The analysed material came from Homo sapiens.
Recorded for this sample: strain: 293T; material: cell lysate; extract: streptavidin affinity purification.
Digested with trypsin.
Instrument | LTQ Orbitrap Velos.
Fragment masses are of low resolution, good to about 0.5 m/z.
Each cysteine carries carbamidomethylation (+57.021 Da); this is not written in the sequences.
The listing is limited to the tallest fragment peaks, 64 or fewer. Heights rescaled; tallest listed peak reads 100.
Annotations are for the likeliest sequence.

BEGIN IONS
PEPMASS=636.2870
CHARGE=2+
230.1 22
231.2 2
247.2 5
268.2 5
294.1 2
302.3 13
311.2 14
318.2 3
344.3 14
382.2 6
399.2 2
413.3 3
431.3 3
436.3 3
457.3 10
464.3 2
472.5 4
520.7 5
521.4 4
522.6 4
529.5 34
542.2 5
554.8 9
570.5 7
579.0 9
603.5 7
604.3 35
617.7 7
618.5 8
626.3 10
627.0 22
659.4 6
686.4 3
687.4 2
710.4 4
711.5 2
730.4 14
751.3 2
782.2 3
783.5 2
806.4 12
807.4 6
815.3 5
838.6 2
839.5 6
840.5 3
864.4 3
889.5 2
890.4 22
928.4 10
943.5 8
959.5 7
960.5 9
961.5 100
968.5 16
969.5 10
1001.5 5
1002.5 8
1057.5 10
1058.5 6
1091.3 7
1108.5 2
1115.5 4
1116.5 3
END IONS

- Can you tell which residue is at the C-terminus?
  Arginine (R)

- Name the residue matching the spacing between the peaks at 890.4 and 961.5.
  The gap equals 71.1 and corresponds to alanine (A), which has a residue mass of 71.0.

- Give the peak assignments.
    344.3 y2
  457.3 y3
  570.5 y4
  730.4 y5
  890.4 y6
  961.5 y7
  1108.5 y8
  554.8 y8++
  311.2 b2
  382.2 b3
  542.2 b4
  815.3 b6
  928.4 b7
  943.5 y7-H2O

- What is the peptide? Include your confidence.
  1) YM[Oxidation]ACCLLYR[Label:13C(6)] - 99%

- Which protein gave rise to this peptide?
  Tubulin alpha chain-like 3 (TUBAL3, A6NHL2), residues 319 to 327; the same sequence is also encoded elsewhere (other genes: 4).

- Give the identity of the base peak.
  m/z 961.5 is y7: the last 7 residues (ACCLLYR), charge 1+.

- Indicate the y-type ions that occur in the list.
  y2, y3, y4, y5, y6, y7 and y8.